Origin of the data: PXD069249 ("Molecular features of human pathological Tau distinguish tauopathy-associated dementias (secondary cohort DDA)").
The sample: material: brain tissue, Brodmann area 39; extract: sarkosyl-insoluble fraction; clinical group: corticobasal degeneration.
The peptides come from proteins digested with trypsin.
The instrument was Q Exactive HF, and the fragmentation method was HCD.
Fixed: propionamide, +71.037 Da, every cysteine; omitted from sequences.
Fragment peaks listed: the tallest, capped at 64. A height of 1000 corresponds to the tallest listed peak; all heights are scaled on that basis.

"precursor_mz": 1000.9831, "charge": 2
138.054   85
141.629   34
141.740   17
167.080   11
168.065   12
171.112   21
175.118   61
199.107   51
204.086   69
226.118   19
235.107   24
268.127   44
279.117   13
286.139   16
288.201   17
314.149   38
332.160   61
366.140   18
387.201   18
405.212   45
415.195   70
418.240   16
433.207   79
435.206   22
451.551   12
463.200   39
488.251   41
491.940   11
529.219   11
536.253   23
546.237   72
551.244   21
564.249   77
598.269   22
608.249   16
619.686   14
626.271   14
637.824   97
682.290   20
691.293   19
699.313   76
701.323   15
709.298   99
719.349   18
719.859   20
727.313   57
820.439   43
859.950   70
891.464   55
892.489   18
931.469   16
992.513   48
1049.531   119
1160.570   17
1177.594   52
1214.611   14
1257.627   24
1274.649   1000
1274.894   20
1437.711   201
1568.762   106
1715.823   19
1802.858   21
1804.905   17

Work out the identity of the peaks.
175.118 y1 +R | 288.201 y2 +L | 820.439 y7 | 891.464 y8 +A | 992.513 y9 +T | 1049.531 y10 +G | 1177.594 y11 +Q | 1274.649 y12 +P | 637.824 y12^2 | 1437.711 y13 +Y | 719.349 y13^2 | 1568.762 y14 +M | 1715.823 y15 +F | 1802.858 y16 +S | 199.107 b2 +TP | 286.139 b3 +S | 433.207 b4 +F | 564.249 b5 +M | 727.313 b6 +Y | 488.251 y9-NH3^2 | 1160.570 y11-NH3 | 1257.627 y12-NH3 | 268.127 b3-H2O | 415.195 b4-H2O | 546.237 b5-H2O | 709.298 b6-H2O | 171.112 a2 | 405.212 a4 | 536.253 a5 | 699.313 a6 | 226.118 int(PQ) | 235.107 int(SF) | 279.117 int(FM) | 314.149 int(PSF-H2O) | 332.160 int(PSF) | 463.200 int(PSFM)

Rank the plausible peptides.
TPSFMYPQGTASSQMVLR
Certainty: confident

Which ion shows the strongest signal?
m/z 1274.649 is due to y12, that is, the last 12 residues (PQGTASSQMVLR), charge 1+.

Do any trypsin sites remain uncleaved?
None present.

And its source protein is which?
Neurofascin (NFASC, O94856), residues 243 to 260.